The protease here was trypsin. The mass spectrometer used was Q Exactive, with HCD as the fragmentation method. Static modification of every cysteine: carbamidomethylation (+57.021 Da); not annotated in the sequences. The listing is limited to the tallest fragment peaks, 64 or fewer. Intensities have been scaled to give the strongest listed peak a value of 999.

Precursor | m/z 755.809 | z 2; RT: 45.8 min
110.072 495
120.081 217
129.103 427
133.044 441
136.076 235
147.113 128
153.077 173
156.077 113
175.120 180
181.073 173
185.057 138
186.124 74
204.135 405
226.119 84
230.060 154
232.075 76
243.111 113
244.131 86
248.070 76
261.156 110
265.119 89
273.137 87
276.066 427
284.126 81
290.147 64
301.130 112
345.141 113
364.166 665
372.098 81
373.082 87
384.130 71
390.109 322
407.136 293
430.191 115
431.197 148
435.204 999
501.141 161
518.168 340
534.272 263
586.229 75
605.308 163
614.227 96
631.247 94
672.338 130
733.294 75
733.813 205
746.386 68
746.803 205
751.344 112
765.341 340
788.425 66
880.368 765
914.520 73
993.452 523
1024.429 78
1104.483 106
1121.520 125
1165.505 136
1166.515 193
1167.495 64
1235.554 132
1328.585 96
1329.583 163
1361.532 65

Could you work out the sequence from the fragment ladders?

Precursor record: m/z 755.809 | charge 2+ | neutral mass 1509.603 Da.

y-ion ladder, read starting at the C-terminus, from H2O plus a proton (19.018):
y1 147.113: +128.095 = K
y2 204.135: +57.022 = G
y3 364.166: +160.031 = C(+57.02)
y4 435.204: +71.038 = A
y5 534.272: +99.068 = V
y6 605.308: +71.036 = A
y7 765.341: +160.033 = C(+57.02)
y8 880.368: +115.027 = D
y9 993.452: +113.084 = L/I
y10 1121.520: +128.068 = Q
y11 1235.554: +114.034 = N
The last y ion falls 275.06 short of MH+, which corresponds to a gap (could be C(+57.02) + D, in either order)

For the b series, read from the N-terminus and start from a proton (1.007):
b2 276.066: +275.059 = a gap (could be C(+57.02) + D, in either order)
b3 390.109: +114.043 = N
b4 518.168: +128.059 = Q
b5 631.247: +113.079 = L/I

Partial sequence: <gap 275.059>NQLDCAVACGK. I and L are not distinguished.

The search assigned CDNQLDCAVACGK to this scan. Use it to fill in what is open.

C[+57.0215]D accounts for the 275.059 gap (calc. 275.058).
The whole peptide comes to 1509.601 Da, against 1509.603 measured.

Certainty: 90%
Labelled peaks: 129.103 (y1-H2O), 133.044 (a1), 147.113 (y1), 186.124 (y2-H2O), 204.135 (y2), 232.075 (CA internal), 243.111 (NQ internal), 248.070 (a2), 276.066 (b2), 364.166 (y3), 372.098 (b3-H2O), 373.082 (b3-NH3), 390.109 (b3), 435.204 (y4), 501.141 (b4-NH3), 518.168 (b4), 534.272 (y5), 605.308 (y6), 614.227 (b5-NH3), 631.247 (b5), 746.803 (parent-H2O²⁺), 765.341 (y7), 880.368 (y8), 993.452 (y9), 1104.483 (y10-NH3), 1121.520 (y10), 1235.554 (y11)